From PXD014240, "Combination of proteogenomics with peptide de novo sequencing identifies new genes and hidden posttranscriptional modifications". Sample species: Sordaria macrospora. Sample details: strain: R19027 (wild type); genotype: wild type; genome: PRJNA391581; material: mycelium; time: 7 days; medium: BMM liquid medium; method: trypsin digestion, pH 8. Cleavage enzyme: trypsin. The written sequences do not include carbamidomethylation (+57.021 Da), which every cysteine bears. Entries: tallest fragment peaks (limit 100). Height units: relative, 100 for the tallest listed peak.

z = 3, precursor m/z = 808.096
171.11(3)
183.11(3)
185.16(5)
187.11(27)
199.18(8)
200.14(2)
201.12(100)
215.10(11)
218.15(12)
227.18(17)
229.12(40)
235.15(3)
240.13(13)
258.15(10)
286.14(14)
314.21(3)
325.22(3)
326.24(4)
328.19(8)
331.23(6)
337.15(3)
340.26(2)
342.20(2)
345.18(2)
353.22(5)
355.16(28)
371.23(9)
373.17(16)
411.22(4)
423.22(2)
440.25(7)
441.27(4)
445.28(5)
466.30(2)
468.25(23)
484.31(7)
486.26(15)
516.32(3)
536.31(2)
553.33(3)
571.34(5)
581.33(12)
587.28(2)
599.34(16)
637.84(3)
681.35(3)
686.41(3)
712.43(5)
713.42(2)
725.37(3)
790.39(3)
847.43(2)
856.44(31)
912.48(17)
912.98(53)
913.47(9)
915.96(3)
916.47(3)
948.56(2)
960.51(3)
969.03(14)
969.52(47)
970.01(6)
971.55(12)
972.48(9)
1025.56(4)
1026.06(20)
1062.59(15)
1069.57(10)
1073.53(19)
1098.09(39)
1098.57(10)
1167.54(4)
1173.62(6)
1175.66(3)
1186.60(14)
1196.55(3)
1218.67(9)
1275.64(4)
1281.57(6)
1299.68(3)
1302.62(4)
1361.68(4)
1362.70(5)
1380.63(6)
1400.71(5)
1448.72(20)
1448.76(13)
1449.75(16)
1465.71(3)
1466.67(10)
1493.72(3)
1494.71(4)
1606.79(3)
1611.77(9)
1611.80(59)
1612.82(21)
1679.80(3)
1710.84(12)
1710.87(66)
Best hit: DLGSLLLVYSSTSDREGLANLAK - 0.99
Modified residues: none
Monoisotopic mass: 2421.2751 Da
Intensity explained: 52%
Bonds covered: 17 of 22
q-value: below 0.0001
Observed mass: 2421.266 Da
Assignments: 201.12 is a2, 1710.87 is y16, 1611.80 is y15, 229.12 is b2, 355.16 is b4-H2O, 468.25 is b5-H2O, 1448.72 is y14, 912.48 is y17^2, 227.18 is internal-LL, 599.34 is b6, 373.17 is b4, 486.26 is b5, 969.03 is y18^2, 286.14 is b3, 218.15 is y2, 581.33 is b6-H2O, 971.55 is y9, 1069.57 is y10-NH3, 258.15 is a3, 371.23 is internal-LGSL, 199.18 is internal-LL-CO, 331.23 is y3, 1173.62 is y11, 712.43 is b7, 445.28 is y4, 571.34 is a6, 1362.70 is y13+i, 1025.56 is y19^2, 326.24 is internal-LLV, 1361.68 is y13, 960.51 is y18-NH3^2, 516.32 is y5, 314.21 is y3-NH3, 171.11 is internal-LG, 637.84 is y12^2, 681.35 is y13^2, 686.41 is y7, 200.14 is y2-H2O, 345.18 is a4, 340.26 is internal-LLL, 847.43 is y16-NH3^2